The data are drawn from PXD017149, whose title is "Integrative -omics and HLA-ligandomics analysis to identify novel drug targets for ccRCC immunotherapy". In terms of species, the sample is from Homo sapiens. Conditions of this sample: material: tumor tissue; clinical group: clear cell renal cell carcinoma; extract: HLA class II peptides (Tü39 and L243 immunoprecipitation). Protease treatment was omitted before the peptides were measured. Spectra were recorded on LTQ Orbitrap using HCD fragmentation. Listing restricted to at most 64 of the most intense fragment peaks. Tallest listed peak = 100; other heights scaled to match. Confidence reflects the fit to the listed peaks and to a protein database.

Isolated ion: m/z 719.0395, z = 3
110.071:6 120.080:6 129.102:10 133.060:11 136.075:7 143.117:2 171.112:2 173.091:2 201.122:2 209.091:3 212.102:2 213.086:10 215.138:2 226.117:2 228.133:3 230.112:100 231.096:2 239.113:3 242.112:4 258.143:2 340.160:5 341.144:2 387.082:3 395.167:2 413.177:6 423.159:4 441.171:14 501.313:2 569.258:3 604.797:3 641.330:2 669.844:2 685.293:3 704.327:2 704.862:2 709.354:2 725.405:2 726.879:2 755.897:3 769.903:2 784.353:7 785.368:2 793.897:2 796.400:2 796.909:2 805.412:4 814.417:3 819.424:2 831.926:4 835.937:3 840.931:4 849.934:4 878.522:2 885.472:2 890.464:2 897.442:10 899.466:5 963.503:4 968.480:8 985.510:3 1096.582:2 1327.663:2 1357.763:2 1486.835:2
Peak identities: y1 +N = 133.060, y2 +P = 230.112, b4 = 441.171, b6 +PF = 685.293, b7 +V = 784.353, b8 +I = 897.442, b9 +A = 968.480, b10 +K = 1096.582, b15++ = 814.417, b16++ +A = 849.934, b17++ +V = 899.466, b18++ +Q = 963.503, y2-H2O = 212.102, y2-NH3 = 213.086, y3-H2O = 340.160, y3-NH3 = 341.144, b4-H2O = 423.159, b15-H2O++ = 805.412, b16-H2O++ = 840.931, b17-H2O++ = 890.464, a4 = 413.177, internal-AV-CO = 143.117, internal-AV = 171.112, internal-TA = 173.091, internal-LS = 201.122, internal-QP = 226.117, internal-VQ = 228.133, internal-TE = 231.096, internal-TH = 239.113, imm. H = 110.071, imm. F = 120.080
ID: SDTHPFVIAKTELSTAVQPN, 99%
Monoisotopic mass: 2154.0957 Da | Intensity explained: 73% | Source protein: Versican core protein (VCAN, P13611) | Protein positions: 1449-1468 | Taxon: Homo sapiens | Neutral mass: 2154.097 Da | Order not fixed by the main ion series: S1-H4, P5-F6, T11-T15